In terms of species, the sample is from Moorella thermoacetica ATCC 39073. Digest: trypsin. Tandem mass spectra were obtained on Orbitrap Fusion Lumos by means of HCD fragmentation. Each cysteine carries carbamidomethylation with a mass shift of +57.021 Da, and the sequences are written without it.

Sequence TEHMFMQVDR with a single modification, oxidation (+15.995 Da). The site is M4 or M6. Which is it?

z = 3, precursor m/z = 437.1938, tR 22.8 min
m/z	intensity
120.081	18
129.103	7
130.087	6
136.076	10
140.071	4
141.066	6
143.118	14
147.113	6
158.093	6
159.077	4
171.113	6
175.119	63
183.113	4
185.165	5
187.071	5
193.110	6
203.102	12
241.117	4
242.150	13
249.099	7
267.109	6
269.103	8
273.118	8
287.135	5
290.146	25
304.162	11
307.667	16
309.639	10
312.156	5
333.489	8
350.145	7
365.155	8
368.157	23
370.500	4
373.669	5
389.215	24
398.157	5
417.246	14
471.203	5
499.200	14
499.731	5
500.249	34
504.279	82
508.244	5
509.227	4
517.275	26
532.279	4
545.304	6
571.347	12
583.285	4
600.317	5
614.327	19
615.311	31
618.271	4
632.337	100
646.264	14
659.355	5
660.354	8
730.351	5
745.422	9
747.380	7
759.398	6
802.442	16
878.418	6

Checked against b4 at 499.200 and b5 at 646.264: M6 fits, no fit for M4. So it is M6: TEHMFM[+15.9949]QVDR.

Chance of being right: 0.99
Annotation: 120.081 [immonium F]; 158.093 [y1-NH3]; 175.119 [y1]; 203.102 [a2]; 273.118 [y2-NH3]; 290.146 [y2]; 350.145 [b3-H2O]; 368.157 [b3]; 389.215 [y3]; 471.203 [a4]; 499.200 [b4]; 500.249 [y4-NH3]; 517.275 [y4]; 618.271 [a5]; 646.264 [b5]; 747.380 [y6-CH4SO]; 878.418 [y7-CH4SO]
Likely also present: AGIQSIER/2 at m/z 437.24, with 242.150 [b3]; 304.162 [y2]; 417.246 [y3]; 504.279 [y4]; 632.337 [y5]; 745.422 [y6]; 802.442 [y7]